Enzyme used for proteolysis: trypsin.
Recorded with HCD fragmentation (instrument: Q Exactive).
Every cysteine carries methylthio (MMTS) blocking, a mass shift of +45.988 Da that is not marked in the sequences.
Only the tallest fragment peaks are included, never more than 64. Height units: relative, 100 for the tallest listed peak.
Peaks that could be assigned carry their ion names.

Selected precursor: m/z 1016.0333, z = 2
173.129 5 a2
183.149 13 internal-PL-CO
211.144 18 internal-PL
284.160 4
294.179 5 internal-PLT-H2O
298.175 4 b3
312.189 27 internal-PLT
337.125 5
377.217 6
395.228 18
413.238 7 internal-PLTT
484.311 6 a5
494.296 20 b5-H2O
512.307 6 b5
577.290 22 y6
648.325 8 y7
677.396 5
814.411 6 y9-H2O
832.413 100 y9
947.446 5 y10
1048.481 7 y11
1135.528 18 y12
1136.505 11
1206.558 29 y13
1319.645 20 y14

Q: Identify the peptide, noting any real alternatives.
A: TVPLTTVIASTDPSAGTGSQK (confident)

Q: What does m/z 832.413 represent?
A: You are looking at y9 at m/z 832.413, which corresponds to the last 9 residues (PSAGTGSQK), charge 1+.

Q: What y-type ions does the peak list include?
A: y6, y7, y9, y10, y11, y12, y13 and y14.